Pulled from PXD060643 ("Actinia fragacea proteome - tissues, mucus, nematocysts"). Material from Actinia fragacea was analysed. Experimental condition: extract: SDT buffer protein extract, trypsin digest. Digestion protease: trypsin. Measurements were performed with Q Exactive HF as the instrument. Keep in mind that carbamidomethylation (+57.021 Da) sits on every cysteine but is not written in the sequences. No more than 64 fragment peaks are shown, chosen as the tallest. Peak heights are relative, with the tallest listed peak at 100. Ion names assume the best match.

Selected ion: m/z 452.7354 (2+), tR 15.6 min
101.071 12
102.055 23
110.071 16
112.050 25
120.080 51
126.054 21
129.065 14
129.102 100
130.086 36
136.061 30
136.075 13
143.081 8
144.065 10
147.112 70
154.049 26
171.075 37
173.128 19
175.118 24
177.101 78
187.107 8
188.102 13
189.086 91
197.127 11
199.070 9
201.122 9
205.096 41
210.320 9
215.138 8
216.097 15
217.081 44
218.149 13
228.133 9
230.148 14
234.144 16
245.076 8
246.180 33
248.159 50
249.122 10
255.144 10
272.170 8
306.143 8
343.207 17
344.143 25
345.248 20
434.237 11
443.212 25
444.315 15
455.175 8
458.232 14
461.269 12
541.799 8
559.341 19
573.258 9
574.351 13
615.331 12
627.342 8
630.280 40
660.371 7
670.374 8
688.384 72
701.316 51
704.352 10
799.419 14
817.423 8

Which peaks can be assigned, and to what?
y1 +K	147.112
y2 +V	246.180
y3 +V	345.248
y4 +V	444.315
y5 +D	559.341
y6 +E	688.384
y7 +E	817.423
b2 +SE	217.081
y1-H2O	129.102
y1-NH3	130.086
y6-H2O	670.374
y7-H2O	799.419
b2-H2O	199.070
a2	189.086
int. EDV	344.143
int. EDVV	443.212
E immonium	102.055

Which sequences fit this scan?
SEEDVVVK
Reliability: 99%
Close rivals: none found

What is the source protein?
Microtubule-associated protein 1B-like (LOC116297751, A0A6P8IAZ9, Actinia tenebrosa), residues 88 to 95.

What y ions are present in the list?
y1, y2, y3, y4, y5, y6 and y7.

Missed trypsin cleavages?
The peptide contains none.

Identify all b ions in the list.
b2.